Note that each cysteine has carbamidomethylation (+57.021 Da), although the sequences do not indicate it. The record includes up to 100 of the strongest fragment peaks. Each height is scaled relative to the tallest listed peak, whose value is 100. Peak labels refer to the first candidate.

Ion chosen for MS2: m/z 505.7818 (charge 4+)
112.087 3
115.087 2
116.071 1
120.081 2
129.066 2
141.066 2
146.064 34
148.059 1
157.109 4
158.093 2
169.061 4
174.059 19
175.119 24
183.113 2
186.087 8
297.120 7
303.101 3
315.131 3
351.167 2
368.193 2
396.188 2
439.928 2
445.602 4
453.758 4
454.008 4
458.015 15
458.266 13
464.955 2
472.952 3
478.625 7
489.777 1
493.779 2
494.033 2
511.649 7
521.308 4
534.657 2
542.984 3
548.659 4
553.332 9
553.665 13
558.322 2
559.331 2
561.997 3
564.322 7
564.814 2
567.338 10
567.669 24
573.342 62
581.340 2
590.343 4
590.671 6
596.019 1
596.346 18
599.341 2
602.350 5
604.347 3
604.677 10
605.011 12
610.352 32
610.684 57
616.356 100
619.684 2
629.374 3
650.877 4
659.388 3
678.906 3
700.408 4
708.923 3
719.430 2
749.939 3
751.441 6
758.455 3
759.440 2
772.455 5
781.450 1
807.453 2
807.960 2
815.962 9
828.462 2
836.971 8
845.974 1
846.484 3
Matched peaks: 175.119 [y(1)+], 719.430 [y(5)+], 445.602 [y(10)+++], 478.625 [y(11)+++], 511.649 [y(12)+++], 573.342 [y(14)+++], 616.356 [y(15)+++], 174.059 [b(1)+], 303.101 [b(2)+], 157.109 [y(1)-H2O+], 158.093 [y(1)-NH3+], 659.388 [y(10)-NH3++], 708.923 [y(11)-NH3++], 758.455 [y(12)-NH3++], 146.064 [a(1)+], 186.087 [int GQ], 297.120 [int EGQ-H2O], 315.131 [int EGQ], 112.087 [imm. R-NH3], 120.081 [imm. F]
What it could be: {"[Acetyl]-MEGQVVGRVFRLFQRR": "fairly high, 90%"}
Formula: C89H146N30O22S | Matched intensity: 45% | Backbone bonds with an ion: 7 of 15 | Protein match: DENN domain-containing protein 2D (DENND2D, Q9H6A0) | Residues: 1-16 | Neutral mass: 2019.098 Da

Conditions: The sample comes from Homo sapiens. Proteins were cut into peptides with trypsin. Fragmentation by HCD.